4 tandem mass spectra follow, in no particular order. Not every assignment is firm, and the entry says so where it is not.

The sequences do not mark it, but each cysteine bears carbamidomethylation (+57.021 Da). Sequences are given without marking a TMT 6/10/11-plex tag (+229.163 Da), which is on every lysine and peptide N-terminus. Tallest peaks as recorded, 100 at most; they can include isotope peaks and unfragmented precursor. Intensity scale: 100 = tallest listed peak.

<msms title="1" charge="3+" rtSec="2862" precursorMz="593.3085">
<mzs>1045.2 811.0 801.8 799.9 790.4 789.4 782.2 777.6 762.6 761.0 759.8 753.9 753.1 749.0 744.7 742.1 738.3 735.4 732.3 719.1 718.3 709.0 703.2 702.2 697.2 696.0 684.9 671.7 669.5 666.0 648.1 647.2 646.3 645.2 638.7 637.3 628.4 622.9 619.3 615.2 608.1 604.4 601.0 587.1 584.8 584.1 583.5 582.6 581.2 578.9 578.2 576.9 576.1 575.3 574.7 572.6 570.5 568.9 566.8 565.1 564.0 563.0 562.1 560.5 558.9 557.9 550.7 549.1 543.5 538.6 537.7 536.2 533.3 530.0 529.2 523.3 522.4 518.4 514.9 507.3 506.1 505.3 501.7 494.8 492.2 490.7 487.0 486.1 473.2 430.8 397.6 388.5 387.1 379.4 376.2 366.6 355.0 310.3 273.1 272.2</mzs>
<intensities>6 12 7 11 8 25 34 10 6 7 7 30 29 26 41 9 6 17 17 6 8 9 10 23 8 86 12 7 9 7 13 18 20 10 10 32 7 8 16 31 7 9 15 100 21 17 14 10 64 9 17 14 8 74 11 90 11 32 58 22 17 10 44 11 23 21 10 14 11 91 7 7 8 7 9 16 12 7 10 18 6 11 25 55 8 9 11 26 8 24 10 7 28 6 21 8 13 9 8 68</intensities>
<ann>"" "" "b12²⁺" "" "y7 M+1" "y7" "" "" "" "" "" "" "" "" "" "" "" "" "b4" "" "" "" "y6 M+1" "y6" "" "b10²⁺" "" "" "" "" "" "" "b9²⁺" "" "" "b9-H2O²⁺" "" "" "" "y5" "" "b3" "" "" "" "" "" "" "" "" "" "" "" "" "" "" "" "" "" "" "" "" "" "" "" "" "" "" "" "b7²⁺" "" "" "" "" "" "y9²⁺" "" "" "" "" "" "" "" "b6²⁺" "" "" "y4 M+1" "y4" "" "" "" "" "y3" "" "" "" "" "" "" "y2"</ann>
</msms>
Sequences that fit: {"NLFQQQSSEVDPR picked at isotope +1": "firm, 99%"}
PTMs: only the fixed ones
Formula: C73[13C]4H122N21[15N]O26
Backbone bonds with an ion: 9 of 12

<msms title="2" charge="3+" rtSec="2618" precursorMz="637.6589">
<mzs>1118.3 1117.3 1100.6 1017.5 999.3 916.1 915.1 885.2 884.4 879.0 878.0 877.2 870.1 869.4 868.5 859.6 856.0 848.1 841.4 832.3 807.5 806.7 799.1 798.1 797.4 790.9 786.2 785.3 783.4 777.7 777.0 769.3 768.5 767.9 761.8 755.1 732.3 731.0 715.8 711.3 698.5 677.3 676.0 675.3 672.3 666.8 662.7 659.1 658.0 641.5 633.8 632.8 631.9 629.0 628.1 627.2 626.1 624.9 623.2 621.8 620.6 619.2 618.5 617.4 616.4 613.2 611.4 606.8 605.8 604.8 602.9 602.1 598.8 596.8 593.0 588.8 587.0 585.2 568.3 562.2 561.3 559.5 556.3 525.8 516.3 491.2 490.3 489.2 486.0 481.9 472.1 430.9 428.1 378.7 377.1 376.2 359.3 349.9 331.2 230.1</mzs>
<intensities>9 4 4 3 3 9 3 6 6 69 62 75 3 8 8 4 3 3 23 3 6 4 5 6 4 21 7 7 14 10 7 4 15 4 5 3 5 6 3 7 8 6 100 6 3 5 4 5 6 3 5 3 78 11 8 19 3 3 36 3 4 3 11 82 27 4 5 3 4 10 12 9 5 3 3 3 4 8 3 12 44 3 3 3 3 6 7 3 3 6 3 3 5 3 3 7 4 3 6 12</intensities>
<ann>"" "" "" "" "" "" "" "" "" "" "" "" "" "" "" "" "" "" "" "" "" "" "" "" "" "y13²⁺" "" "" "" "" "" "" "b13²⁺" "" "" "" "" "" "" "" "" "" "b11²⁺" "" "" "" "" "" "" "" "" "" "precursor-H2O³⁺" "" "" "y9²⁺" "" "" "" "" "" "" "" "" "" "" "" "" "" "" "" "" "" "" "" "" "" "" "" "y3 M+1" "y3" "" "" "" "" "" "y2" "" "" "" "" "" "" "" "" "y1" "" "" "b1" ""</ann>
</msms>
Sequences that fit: {"TGQAAGFSYTDANK with a sodium ion in place of a proton (+21.982 Da); the site is not settled": "good, 90%"}

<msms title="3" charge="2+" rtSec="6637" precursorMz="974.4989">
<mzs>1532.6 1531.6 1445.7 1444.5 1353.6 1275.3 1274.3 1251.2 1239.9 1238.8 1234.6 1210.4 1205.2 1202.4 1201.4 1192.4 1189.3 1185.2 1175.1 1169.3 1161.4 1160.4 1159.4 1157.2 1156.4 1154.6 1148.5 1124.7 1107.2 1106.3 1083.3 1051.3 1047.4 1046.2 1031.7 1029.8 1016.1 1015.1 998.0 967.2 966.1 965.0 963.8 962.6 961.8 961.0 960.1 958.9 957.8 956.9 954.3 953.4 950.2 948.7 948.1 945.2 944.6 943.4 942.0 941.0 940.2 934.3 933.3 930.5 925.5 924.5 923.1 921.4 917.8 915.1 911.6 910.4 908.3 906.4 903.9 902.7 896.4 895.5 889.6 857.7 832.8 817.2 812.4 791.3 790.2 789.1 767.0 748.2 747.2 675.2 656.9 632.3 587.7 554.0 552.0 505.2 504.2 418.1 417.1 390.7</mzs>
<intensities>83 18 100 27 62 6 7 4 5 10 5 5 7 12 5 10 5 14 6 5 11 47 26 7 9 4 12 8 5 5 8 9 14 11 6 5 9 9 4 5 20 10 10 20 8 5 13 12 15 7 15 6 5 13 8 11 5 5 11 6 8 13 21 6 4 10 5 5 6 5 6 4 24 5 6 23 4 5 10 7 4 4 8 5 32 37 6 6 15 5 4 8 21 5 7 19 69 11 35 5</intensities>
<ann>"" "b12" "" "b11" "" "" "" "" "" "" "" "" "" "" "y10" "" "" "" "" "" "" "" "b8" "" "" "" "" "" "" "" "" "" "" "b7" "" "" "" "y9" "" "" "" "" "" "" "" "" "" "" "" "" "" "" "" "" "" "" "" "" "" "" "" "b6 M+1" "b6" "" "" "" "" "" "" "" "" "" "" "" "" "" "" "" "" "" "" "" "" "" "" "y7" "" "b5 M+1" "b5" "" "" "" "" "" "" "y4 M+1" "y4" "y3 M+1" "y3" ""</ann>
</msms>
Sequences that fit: {"TTSEVWLIDGLSPWD": "firm, 98%"}
PTMs: only the fixed ones
Formula: C87[13C]4H135N18[15N]O28
Backbone bonds with an ion: 6 of 14
Peptide ends: one end was not made by the enzyme

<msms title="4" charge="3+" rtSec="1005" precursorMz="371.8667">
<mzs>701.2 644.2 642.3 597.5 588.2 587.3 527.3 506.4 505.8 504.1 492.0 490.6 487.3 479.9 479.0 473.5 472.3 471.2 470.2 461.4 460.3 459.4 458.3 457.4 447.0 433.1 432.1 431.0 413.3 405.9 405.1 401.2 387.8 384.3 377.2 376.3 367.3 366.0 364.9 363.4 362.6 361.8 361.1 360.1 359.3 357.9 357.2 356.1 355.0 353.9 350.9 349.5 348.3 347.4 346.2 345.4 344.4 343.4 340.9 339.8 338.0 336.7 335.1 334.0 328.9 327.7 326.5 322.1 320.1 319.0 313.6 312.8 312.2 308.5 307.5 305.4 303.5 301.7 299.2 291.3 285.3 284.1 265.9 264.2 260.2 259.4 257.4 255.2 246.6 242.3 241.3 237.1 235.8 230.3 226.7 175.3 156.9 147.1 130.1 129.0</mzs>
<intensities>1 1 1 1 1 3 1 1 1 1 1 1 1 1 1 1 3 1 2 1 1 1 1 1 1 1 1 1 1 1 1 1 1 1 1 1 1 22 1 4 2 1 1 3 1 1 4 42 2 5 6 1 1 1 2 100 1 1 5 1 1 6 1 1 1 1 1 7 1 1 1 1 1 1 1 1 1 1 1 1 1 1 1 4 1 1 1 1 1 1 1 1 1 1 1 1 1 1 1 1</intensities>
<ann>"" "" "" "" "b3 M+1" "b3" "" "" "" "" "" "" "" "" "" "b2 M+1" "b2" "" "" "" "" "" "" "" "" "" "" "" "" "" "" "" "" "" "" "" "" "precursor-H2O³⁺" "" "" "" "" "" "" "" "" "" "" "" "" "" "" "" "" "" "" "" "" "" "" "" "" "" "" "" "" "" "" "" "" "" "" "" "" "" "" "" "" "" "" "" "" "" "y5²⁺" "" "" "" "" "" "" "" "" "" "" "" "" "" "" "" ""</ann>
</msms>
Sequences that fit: {"LEN(deam)GGTHR": "fair, 70%"}

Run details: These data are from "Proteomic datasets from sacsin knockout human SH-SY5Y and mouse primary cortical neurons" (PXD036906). Source organism: Mus musculus. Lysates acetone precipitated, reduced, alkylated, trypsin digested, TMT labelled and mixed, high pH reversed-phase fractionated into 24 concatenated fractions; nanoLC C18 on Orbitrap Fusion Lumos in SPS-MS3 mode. The protein sample was treated with trypsin for digestion. Fragmentation method: CID. MS2 resolution: low (0.5 m/z tolerance).